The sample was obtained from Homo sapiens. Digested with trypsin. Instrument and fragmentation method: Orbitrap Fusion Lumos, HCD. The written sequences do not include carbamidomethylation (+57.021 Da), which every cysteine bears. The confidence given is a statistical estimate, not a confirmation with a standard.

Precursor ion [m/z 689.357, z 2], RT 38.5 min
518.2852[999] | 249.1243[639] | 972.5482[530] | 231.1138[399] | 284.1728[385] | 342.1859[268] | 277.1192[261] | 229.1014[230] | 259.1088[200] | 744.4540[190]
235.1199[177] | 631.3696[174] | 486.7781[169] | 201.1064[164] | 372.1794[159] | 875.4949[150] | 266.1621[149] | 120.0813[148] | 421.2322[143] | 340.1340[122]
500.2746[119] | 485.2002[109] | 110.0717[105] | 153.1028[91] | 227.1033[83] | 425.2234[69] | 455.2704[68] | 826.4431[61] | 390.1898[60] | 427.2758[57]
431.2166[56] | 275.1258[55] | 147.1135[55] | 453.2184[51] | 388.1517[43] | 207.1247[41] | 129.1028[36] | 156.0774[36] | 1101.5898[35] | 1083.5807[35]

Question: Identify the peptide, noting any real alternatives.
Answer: EFEPMLIPHHK
Posterior probability: 99%
Could also be: n/a

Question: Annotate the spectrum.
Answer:
518.2852: y(4)
249.1243: a(2)
972.5482: y(8)
284.1728: y(2)
342.1859: int. PML
277.1192: b(2)
229.1014: int. PM
259.1088: b(2)-H2O
744.4540: y(6)
235.1199: int. PH
631.3696: y(5)
486.7781: y(8)²⁺
201.1064: int. PM-CO
372.1794: int. PHH
875.4949: y(7)
266.1621: y(2)-H2O
120.0813: Imm-F
421.2322: y(3)
500.2746: y(4)-H2O
485.2002: b(4)-H2O
110.0717: Imm-H
227.1033: int. EP
455.2704: int. PMLI
275.1258: int. HH
147.1135: y(1)
388.1517: b(3)-H2O
207.1247: int. PH-CO
129.1028: y(1)-H2O
1101.5898: y(9)
1083.5807: y(9)-H2O

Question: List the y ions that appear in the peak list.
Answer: y1, y2, y3, y4, y5, y6, y7, y8 and y9.

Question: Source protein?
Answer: Triacylglycerol hydrolase DDHD2 (DDHD2, O94830), residues 556 to 566.